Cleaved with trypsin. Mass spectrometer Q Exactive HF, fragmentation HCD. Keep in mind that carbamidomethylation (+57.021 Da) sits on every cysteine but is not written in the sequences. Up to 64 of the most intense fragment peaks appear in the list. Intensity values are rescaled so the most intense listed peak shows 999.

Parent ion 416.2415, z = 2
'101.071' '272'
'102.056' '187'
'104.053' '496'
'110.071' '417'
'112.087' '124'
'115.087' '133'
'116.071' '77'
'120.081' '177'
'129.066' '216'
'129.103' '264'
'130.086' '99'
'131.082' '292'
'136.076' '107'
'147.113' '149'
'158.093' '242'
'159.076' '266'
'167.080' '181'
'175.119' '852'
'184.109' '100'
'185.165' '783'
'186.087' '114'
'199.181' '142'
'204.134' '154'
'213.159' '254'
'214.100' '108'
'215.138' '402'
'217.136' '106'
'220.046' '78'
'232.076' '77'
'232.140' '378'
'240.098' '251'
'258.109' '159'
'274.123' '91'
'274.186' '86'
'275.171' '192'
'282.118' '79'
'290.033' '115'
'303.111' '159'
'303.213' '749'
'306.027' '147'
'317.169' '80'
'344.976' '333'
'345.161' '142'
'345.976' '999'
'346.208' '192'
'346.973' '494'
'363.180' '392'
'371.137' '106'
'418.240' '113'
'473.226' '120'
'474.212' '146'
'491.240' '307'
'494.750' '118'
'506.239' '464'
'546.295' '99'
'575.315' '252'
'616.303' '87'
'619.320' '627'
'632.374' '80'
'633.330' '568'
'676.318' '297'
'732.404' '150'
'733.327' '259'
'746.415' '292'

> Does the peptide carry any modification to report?
No reportable modification.

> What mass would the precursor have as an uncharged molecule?
Computed: 830.468 Da. Method: (m/z − 1.00728) × 2.

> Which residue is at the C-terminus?
Lysine [K].

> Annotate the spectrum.
147.11 = y1 +K | 204.13 = y2 +G | 275.17 = y3 +A | 346.21 = y4 +A | 506.24 = y5 +C | 619.32 = y6 +I | 732.40 = y7 +L | 213.16 = b2 +VL | 129.10 = y1-H2O | 130.09 = y1-NH3 | 185.17 = a2

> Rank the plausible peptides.
1) VLICAAGK 99%

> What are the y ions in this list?
y1, y2, y3, y4, y5, y6 and y7.